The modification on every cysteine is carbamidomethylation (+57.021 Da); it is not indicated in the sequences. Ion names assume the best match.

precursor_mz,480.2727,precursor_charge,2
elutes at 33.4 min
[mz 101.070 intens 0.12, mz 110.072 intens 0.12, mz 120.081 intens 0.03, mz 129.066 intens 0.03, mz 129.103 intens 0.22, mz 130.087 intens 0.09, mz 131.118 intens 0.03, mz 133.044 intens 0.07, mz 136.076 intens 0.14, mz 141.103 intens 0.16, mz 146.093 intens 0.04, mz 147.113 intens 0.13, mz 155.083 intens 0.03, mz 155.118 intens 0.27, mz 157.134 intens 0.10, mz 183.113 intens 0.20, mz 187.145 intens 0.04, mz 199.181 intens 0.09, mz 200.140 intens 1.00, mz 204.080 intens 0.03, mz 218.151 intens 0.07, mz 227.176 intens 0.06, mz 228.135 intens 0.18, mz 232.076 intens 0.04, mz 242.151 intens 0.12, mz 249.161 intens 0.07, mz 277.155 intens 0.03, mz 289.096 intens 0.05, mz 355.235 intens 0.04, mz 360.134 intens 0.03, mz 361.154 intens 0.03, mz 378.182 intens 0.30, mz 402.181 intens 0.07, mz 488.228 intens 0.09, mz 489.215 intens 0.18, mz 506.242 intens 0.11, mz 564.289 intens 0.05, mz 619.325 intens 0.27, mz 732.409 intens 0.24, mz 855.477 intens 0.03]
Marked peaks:
y1: 147.113
y2: 218.151
y3: 378.182
y4: 506.242
y5: 619.325
y6: 732.409
b2: 228.135
y1-H2O: 129.103
y1-NH3: 130.087
y3-NH3: 361.154
y4-H2O: 488.228
y4-NH3: 489.215
a2: 200.140
internal-II-CO: 199.181
internal-CA-CO: 204.080
internal-II: 227.176
internal-CA: 232.076
internal-LQ: 242.151
internal-QC: 289.096
internal-ILQ: 355.235
internal-QCA: 360.134
internal-LQC: 402.181
Q immonium: 101.070
C(cam) immonium: 133.044
Best candidate: NIILQCAK
Estimated probability: 0.99
PTMs: only the fixed ones; Chemical formula: C41H74N12O12S; Mass error: +4.0 ppm; Matched intensity: 72%; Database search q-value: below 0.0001; Order taken from the database: N1-I2

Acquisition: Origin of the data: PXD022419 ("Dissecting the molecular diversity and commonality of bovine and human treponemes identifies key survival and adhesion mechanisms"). Recorded for this sample: material: cell pellet. Enzymatic digestion was performed using trypsin. Tandem mass spectra were obtained on Q Exactive.